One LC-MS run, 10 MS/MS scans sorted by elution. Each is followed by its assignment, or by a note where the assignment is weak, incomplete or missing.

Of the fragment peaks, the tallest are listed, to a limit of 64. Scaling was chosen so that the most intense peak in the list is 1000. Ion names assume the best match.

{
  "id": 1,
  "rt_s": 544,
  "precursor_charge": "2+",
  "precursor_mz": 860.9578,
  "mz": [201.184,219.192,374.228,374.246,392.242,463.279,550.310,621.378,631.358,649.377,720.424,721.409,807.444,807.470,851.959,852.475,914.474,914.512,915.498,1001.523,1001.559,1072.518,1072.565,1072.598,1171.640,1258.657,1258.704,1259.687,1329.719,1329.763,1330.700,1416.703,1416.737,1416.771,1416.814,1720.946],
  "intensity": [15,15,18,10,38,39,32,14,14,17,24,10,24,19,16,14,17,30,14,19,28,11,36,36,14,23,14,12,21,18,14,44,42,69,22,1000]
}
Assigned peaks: y10 (914.512) | y11 (1001.523) | y12 (1072.565) | y13 (1171.640) | y14 (1258.657) | y15 (1329.719) | b1 (392.242) | b2 (463.279) | b3 (550.310) | b4 (649.377) | b5 (720.424) | b6 (807.444) | b4-H2O (631.358) | a4 (621.378) | prec-H2O++ (851.959) | prec-NH3++ (852.475) | prec (1720.946)
Best candidate: [+304.2054]-SASVASPSAAAVTAAR, 0.90

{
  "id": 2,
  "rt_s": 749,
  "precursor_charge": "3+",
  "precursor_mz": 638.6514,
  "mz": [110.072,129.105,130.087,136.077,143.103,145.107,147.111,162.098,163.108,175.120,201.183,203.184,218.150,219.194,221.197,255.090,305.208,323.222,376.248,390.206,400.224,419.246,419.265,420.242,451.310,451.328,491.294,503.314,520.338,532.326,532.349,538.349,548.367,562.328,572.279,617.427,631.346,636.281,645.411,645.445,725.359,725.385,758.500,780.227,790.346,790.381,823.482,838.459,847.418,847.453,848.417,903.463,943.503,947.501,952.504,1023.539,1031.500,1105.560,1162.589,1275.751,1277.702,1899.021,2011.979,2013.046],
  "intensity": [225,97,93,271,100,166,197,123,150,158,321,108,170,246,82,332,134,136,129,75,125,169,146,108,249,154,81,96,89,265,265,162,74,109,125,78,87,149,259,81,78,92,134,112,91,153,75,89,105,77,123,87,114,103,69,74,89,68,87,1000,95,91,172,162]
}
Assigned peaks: y1 (175.120) | y6 (903.463) | y8 (1031.500) | b2 (520.338) | b2-NH3 (503.314) | H immonium (110.072) | Y immonium (136.077)
Best candidate: SK[+304.2054]YEAAGIWYEHR, 0.55 or [+304.2054]-DPMYRMMFSK[+304.2054], 0.20 or something else, 0.25
The evidence is split between these peptides.

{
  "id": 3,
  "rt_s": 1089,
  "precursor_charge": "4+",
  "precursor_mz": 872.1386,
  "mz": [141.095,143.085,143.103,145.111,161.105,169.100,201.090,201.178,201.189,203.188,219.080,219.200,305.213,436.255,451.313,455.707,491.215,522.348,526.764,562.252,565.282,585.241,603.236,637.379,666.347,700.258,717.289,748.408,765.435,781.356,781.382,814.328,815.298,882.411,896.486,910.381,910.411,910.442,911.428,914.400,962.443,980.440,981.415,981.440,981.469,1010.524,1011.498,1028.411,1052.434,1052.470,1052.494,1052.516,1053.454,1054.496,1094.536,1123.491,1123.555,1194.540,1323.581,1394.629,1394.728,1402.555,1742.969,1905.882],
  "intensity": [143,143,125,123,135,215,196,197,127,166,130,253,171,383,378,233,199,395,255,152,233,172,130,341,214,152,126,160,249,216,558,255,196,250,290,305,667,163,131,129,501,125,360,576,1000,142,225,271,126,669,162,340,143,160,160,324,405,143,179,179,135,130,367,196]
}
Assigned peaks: y1 (451.313) | y2 (522.348) | y3 (637.379) | y4 (765.435) | y5 (896.486) | y6 (1011.498) | y15++ (962.443) | b1 (436.255) | b2 (565.282) | b3 (666.347) | b4 (781.382) | b5 (910.411) | b6 (981.440) | b7 (1052.494) | b9 (1194.540) | b10 (1323.581) | b11 (1394.629) | y4-NH3 (748.408) | y15-H2O (1905.882) | a5 (882.411) | intact tag (305.213)
Best candidate: [+304.2054]-METDEAAAAEAPAPPSSTDNDVN[+0.9840]MQDAK[+304.2054], 0.55 or [+304.2054]-METDEAAAAEAPAPPSSTDN[+0.9840]DVNMQDAK[+304.2054], 0.35
The peaks do not settle the modification site.

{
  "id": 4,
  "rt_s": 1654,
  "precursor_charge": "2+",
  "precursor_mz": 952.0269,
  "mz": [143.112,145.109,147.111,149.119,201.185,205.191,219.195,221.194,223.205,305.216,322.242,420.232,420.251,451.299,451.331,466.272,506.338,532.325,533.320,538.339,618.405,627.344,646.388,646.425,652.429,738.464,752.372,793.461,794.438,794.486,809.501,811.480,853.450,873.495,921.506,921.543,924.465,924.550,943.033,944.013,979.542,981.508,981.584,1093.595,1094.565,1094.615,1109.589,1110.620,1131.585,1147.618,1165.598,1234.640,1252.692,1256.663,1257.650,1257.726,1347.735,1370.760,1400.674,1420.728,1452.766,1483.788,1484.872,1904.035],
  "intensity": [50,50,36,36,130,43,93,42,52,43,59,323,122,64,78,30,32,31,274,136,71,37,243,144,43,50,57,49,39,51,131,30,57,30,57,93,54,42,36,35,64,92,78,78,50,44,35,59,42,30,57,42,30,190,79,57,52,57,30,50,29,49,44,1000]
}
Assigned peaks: y4 (738.464) | y5 (809.501) | y9 (1257.650) | y10 (1370.760) | b1 (420.232) | b2 (533.320) | b4 (793.461) | b6 (979.542) | b7 (1094.565) | b8 (1165.598) | b11 (1452.766) | b9-H2O (1234.640) | b10-H2O (1347.735) | a3 (618.405) | prec-H2O++ (943.033)
Best candidate: [+304.2054]-DLIFQ[+0.9840]GDASISK[+304.2054], 0.75 or [+304.2054]-DLIFQGDASISK[+304.2054] as its M+1 isotope, 0.05 or something else, 0.20
The extra dalton could be deamidation or an isotope peak.

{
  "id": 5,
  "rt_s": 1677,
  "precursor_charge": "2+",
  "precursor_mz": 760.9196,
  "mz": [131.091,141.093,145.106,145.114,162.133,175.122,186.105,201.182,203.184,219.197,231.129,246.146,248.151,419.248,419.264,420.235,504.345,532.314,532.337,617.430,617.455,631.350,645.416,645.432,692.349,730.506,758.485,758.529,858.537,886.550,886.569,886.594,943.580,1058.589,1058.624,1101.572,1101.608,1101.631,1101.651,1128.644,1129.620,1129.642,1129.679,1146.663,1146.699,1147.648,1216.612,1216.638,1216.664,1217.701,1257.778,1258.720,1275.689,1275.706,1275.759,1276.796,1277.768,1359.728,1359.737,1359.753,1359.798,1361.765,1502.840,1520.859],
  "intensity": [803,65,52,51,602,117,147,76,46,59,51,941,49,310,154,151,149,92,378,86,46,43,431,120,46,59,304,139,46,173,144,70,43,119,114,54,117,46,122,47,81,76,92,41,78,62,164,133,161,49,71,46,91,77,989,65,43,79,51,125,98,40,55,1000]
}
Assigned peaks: none made
Best candidate: no reliable match

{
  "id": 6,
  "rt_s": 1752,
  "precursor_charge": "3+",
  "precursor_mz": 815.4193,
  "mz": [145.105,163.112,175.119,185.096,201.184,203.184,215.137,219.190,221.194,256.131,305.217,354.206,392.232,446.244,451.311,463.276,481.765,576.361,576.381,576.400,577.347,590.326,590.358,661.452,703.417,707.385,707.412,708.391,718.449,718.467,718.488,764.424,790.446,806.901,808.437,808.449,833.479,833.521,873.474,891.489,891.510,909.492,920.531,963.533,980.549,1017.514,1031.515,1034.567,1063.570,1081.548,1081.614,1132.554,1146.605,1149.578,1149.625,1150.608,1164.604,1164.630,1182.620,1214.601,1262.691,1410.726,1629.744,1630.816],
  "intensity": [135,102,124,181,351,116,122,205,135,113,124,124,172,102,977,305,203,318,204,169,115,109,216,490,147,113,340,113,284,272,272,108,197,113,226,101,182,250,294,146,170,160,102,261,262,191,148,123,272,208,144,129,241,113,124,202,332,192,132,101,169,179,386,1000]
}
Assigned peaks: y1 (451.311) | y3 (661.452) | y4 (718.467) | y6 (920.531) | y7 (1034.567) | y8 (1149.578) | y9 (1262.691) | b2 (463.276) | b3 (576.361) | b4 (707.412) | b5 (808.449) | b6 (909.492) | b7 (980.549) | b9 (1182.620) | b11 (1410.726) | y8-NH3 (1132.554) | b5-H2O (790.446) | b6-H2O (891.489) | b8-H2O (1063.570) | b9-H2O (1164.630)
Best candidate: [+304.2054]-SAIMTTATTLDNSN[+0.9840]GPIK[+304.2054], 0.95

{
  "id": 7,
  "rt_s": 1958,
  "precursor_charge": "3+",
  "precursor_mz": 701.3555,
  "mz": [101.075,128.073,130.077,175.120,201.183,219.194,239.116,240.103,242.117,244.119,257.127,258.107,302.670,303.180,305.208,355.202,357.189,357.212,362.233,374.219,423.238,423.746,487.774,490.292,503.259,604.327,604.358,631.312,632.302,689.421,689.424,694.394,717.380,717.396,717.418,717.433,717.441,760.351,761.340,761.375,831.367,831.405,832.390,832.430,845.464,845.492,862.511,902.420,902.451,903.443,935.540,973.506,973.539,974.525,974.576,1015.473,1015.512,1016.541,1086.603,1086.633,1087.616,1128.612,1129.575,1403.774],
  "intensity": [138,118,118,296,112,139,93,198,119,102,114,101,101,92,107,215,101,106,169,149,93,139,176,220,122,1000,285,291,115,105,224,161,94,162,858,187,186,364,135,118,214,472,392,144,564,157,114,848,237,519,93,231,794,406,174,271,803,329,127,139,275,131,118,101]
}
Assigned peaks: y1 (175.120) | y2 (303.180) | y3 (374.219) | y4 (503.259) | y5 (631.312) | y6 (760.351) | y7 (831.405) | y8 (902.420) | y9 (1015.512) | y10 (1128.612) | b1 (362.233) | b2 (490.292) | b4 (604.327) | b5 (717.418) | b6 (845.492) | b7 (974.525) | b8 (1087.616) | y3-NH3 (357.189) | a5 (689.424) | int(QQ[+0.9840]) (258.107)
Best candidate: [+304.2054]-GQGGIQQ[+0.9840]LLAAEQEAQR, 0.60 or [+304.2054]-GQGGIQQLLAAEQEAQR as its M+1 isotope, 0.35

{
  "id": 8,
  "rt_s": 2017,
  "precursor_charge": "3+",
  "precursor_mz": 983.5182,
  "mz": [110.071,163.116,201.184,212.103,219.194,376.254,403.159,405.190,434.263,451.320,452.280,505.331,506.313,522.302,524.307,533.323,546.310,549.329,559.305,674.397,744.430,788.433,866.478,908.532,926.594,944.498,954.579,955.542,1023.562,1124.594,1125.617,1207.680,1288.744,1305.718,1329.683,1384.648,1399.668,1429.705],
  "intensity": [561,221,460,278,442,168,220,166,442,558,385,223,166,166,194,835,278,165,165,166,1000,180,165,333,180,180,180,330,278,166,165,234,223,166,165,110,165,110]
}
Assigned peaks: y1 (451.320) | y6 (908.532) | y7 (1023.562) | y8 (1124.594) | b1 (434.263) | b2 (533.323) | b4 (744.430) | b7++ (546.310) | b9-NH3 (1288.744) | a2 (505.331) | int(PN) (212.103) | H immonium (110.071)
Best candidate: [+304.2054]-EVPNPIHLTVDTGFTN[+0.9840]GEGTIK[+304.2054], 0.90

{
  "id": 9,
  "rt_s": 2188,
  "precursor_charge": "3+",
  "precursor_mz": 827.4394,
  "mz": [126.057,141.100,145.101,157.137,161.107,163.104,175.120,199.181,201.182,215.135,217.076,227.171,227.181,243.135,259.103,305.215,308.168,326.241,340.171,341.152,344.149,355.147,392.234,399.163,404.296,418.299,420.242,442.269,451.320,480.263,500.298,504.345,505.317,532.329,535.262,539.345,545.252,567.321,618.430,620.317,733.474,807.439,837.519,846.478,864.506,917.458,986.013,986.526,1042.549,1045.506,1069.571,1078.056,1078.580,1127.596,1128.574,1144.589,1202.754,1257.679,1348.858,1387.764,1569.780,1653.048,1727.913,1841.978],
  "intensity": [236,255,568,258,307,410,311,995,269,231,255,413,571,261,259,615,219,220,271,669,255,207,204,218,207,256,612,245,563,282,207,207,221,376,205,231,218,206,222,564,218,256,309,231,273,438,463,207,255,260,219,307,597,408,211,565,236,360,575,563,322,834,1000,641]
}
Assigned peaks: y1 (175.120) | y5 (620.317) | y12 (1387.764) | y15 (1727.913) | y16 (1841.978) | y17++ (986.013) | y18++ (1042.549) | y19++ (1078.056) | y20++ (1127.596) | b2 (227.171) | b3 (326.241) | y8-NH3 (917.458) | y9-NH3 (1045.506) | y10-NH3 (1144.589) | y11-NH3 (1257.679) | y14-NH3++ (807.439) | y19-NH3++ (1069.571) | a2 (199.181)
Best candidate: IIVAIENPQDIIVQSARPYGQR, 0.90

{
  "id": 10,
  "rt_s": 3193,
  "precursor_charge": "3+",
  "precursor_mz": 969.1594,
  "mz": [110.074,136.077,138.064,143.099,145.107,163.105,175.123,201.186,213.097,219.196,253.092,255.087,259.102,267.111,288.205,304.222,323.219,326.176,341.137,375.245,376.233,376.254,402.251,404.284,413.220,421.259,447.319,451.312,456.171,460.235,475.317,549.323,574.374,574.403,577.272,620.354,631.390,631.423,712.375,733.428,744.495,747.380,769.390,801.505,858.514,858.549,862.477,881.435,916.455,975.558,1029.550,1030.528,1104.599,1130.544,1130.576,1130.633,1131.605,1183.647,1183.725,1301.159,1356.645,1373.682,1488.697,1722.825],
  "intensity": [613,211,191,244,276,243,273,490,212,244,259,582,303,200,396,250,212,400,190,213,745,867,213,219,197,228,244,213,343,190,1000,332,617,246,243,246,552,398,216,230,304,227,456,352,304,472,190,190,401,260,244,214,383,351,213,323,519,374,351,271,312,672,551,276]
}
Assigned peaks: y2 (288.205) | y3 (402.251) | y4 (549.323) | y5 (712.375) | y6 (769.390) | y7 (916.455) | y8 (1029.550) | y11 (1373.682) | y12 (1488.697) | y14 (1722.825) | b1 (376.254) | b2 (475.317) | b5 (744.495) | b6 (801.505) | b7 (858.549) | y11-NH3 (1356.645) | b22-NH3++ (1301.159) | a2 (447.319) | int(PDQN[+0.9840]) (456.171) | H immonium (110.074) | Y immonium (136.077)
Best candidate: [+304.2054]-AVVGIGGPLDHPDQN[+0.9840]TLFGYFNIR, 0.70 or [+304.2054]-AVVGIGGPLDHPDQ[+0.9840]NTLFGYFNIR, 0.20
The peaks do not settle the modification site.

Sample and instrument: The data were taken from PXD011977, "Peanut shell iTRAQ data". In terms of species, the sample is from Arachis hypogaea. Proteins were digested with trypsin. These spectra were measured on TripleTOF 5600.